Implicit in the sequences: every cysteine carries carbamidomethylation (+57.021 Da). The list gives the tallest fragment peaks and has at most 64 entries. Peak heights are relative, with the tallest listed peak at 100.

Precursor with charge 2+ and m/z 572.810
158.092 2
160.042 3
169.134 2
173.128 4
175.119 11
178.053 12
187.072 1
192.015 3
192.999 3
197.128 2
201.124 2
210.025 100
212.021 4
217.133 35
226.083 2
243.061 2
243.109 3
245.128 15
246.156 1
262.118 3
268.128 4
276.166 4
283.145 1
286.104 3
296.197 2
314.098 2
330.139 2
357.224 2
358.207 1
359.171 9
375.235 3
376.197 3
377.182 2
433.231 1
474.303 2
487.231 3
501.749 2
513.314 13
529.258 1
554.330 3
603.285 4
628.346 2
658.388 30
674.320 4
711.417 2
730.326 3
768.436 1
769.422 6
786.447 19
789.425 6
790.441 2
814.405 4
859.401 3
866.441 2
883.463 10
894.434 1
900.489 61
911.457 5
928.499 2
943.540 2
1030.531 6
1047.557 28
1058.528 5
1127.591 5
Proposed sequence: PFNQSPVVTR [99%]
PTMs: none
Formula: C51H81N15O15
Calculated mass: 1143.6037 Da
Matched intensity: 55%
Species: Homo sapiens
Residues whose order the peaks leave open: S5-P6
Labelled peaks:
y1 175.119
y2 276.166
y3 375.235
y4 474.303
y6 658.388
y7 786.447
y8 900.489
y9 1047.557
b2 245.128
b3 359.171
b4 487.231
y1-NH3 158.092
y3-H2O 357.224
y3-NH3 358.207
y5-NH3 554.330
y7-H2O 768.436
y7-NH3 769.422
y8-NH3 883.463
y9-NH3 1030.531
a2 217.133
int. PV-CO 169.134
int. VT-CO 173.128
int. PV 197.128
int. VT 201.124
int. NQ 243.109
int. FN 262.118
int. PVV 296.197
int. NQS 330.139

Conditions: Taxon: Homo sapiens. The sample was digested using trypsin. Which instrument? Q Exactive Plus. Fragments with a clear isotope pattern were recalculated as singly charged ions.